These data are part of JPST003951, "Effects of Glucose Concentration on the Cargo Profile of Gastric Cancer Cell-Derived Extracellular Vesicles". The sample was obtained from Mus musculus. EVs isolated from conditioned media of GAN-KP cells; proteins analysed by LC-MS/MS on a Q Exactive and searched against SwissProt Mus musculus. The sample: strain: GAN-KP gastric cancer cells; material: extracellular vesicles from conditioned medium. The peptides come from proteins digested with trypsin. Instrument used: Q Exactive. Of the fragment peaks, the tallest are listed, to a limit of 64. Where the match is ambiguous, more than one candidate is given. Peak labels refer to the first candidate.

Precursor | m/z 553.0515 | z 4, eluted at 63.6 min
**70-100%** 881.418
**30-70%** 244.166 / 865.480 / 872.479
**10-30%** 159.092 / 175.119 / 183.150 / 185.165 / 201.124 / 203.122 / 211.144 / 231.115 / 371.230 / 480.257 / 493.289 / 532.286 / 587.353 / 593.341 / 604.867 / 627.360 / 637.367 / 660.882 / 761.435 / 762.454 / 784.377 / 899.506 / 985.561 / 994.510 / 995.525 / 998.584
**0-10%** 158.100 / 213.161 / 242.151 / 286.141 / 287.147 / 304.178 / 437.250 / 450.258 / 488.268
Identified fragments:
244.166  y2
286.141  int(LGD)
287.147  b2-NH3
304.178  b2
493.289  y9 2+
532.286  b4
587.353  y5
872.479  y8
881.418  b7
985.561  y9
994.510  b8
Sequence: FRIDFSDIMVLGDINTKPK (prob. 0.90)
PTMs: none
Formula: C100H161N25O29S
Monoisotopic mass: 2208.1613 Da
Precursor error: +7.1 ppm
Cleavages seen: 8 of 18
Protein match: Solute carrier family 12 member 2 (Slc12a2, P55012)
Protein positions: 1072-1090
Taxon: Mus musculus
Residues whose order the peaks leave open: F1-R2, I3-D4, F5-D7, M9-V10, G12-I14, N15-K17, P18-K19